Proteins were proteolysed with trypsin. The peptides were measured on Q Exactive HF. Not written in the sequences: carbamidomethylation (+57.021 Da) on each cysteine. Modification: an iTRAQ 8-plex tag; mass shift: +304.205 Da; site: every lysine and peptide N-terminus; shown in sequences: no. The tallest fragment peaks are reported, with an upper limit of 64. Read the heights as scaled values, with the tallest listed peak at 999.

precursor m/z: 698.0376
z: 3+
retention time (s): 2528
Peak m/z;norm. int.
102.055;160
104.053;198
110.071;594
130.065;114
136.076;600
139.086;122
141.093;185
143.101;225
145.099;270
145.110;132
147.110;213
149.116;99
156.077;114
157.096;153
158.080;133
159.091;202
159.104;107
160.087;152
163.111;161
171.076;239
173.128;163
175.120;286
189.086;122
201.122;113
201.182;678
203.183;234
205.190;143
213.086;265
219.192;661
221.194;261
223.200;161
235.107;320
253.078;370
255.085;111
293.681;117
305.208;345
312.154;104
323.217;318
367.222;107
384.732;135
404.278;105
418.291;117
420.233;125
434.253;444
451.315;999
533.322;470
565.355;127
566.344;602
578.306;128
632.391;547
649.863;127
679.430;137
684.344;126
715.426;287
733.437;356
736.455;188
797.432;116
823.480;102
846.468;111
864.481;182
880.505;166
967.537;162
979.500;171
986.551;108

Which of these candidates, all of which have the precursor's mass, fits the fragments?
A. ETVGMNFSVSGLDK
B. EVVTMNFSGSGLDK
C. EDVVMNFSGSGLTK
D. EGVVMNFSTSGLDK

Result: B, EVVTMNFSGSGLDK. For the b and y ions, the match counts are 6 for A, 12 for B, 2 for C and 6 for D.

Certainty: fairly confident, 90%
Fragment assignments: y1 (451.315), y2 (566.344), y3 (679.430), y4 (736.455), y5 (823.480), y6 (880.505), y7 (967.537), b1 (434.253), b2 (533.322), b3 (632.391), b4 (733.437), b5 (864.481), b4-H2O (715.426), b5-H2O (846.468), immonium E (102.055), immonium M (104.053)